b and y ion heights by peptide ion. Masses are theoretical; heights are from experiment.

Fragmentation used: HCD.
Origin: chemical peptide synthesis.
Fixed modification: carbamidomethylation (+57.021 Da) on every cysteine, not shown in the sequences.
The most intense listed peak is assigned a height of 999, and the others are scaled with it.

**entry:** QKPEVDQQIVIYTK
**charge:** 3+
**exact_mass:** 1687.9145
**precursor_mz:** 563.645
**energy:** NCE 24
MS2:
	147.113=40 y1+
	248.160=100 y2+
	257.161=30 b2+
	312.192=40 y5++
	349.179=50 b6++
	368.734=70 y6++
	411.224=250 y3+
	413.209=150 b7++
	432.763=40 y7++
	477.238=320 b8++
	483.256=10 b4+
	496.792=50 y8++
	524.308=360 y4+
	533.780=150 b9++
	554.306=10 y9++
	582.325=40 b5+
	583.314=50 b10++
	623.376=999 y5+
	639.856=20 b11++
	697.352=80 b6+
	716.888=190 y12++
	736.460=589 y6+
	780.935=20 y13++
	825.410=80 b7+
	864.519=210 y7+
	953.469=130 b8+
	992.578=30 y8+
	1066.553=10 b9+
	1107.604=20 y9+
//

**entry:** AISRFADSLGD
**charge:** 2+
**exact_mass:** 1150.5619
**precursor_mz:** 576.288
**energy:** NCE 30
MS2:
	134.045=460 y1+
	185.128=130 b2+
	191.066=889 y2+
	304.150=90 y3+
	381.201=30 b7++
	391.182=80 y4+
	424.717=90 b8++
	428.262=40 b4+
	506.209=30 y5+
	509.769=40 b10++
	575.330=30 b5+
	761.394=330 b7+
	848.426=999 b8+
	961.510=759 b9+
	967.448=310 y9+
	1018.532=100 b10+
//

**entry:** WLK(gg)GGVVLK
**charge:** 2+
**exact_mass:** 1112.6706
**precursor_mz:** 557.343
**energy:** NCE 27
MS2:
	147.113=310 y1+
	260.197=170 y2+
	300.171=200 b2+
	359.265=70 y3+
	407.761=150 y7++
	464.303=150 y8++
	515.355=70 y5+
	542.309=230 b3+
	572.377=639 y6+
	814.515=999 y7+
	854.488=110 b7+
	927.599=230 y8+
	967.572=120 b8+
//

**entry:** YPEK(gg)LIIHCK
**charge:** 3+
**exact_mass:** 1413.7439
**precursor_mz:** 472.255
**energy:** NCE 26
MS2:
	147.113=10 y1+
	222.605=20 y3++
	261.123=40 b2+
	279.147=50 y4++
	307.143=100 y2+
	335.689=30 y5++
	373.198=40 b5++
	390.166=10 b3+
	392.231=10 y6++
	429.740=40 b6++
	444.202=220 y3+
	486.282=10 b7++
	513.300=40 y7++
	554.811=10 b8++
	557.286=260 y4+
	577.821=160 y8++
	626.348=999 y9++
	632.304=20 b4+
	670.370=80 y5+
	745.388=90 b5+
	783.455=30 y6+
	858.472=60 b6+
//

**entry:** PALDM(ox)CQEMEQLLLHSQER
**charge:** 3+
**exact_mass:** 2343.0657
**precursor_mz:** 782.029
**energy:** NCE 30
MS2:
	169.097=591 b2+
	175.119=224 y1+
	282.181=163 b3+
	328.659=306 y5++
	385.201=82 y6++
	397.208=204 b4+
	519.252=510 y4+
	656.311=999 y5+
	692.356=61 y11++
	769.395=877 y6+
	832.333=102 b7+
	882.479=591 y7+
	961.375=347 b8+
	974.440=82 y15++
	995.563=306 y8+
	1031.953=245 y16++
	1088.495=102 y17++
	1092.416=61 b9+
	1123.622=184 y9+
	1221.458=82 b10+
	1252.664=184 y10+
	1349.517=61 b11+
//

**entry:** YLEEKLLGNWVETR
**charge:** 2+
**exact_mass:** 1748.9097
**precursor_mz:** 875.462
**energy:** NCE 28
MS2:
	175.119=59 y1+
	276.167=235 y2+
	277.155=235 b2+
	405.209=118 y3+
	406.197=176 b3+
	504.278=59 y4+
	535.240=235 b4+
	608.346=176 y10++
	663.335=176 b5+
	672.867=235 y11++
	673.361=118 b11++
	690.357=118 y5+
	737.388=294 y12++
	737.882=176 b12++
	776.419=411 b6+
	793.930=118 y13++
	804.400=118 y6+
	861.421=999 y7+
	889.503=353 b7+
	974.505=764 y8+
	1087.589=646 y9+
	1215.684=176 y10+
	1344.727=118 y11+
	1345.715=59 b11+
	1473.770=118 y12+
	1474.758=118 b12+
//

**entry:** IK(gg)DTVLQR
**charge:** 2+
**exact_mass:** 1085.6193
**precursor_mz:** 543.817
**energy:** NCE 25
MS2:
	175.119=140 y1+
	303.178=100 y2+
	356.229=200 b2+
	416.262=180 y3+
	471.256=120 b3+
	487.275=609 y7++
	616.378=150 y5+
	671.372=60 b5+
	731.405=999 y6+
	784.456=60 b6+
	912.515=50 b7+
	973.543=130 y7+
//

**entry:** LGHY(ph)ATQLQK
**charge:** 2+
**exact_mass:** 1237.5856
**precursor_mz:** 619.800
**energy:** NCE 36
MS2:
	147.113=639 y1+
	171.113=40 b2+
	275.171=390 y2+
	308.172=789 b3+
	311.623=10 b5++
	362.147=60 b6++
	388.255=370 y3+
	426.176=160 b7++
	482.718=30 b8++
	516.314=100 y4+
	534.747=799 y8++
	551.201=450 b4+
	563.258=549 y9++
	617.362=160 y5+
	622.238=480 b5+
	688.399=340 y6+
	723.286=400 b6+
	851.345=999 b7+
	931.428=470 y7+
	964.429=340 b8+
	1068.487=30 y8+
	1092.487=40 b9+
	1125.509=40 y9+
//

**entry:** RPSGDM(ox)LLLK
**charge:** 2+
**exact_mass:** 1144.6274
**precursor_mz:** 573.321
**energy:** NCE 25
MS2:
	147.113=500 y1+
	254.161=40 b2+
	260.197=569 y2+
	330.642=30 b6++
	373.281=120 y3+
	387.184=190 b7++
	443.726=529 b8++
	486.365=40 y4+
	495.270=40 y9++
	500.268=270 b9++
	513.242=420 b5+
	633.400=280 y5+
	660.277=140 b6+
	773.361=549 b7+
	886.445=999 b8+
	989.534=160 y9+
	999.529=769 b9+
//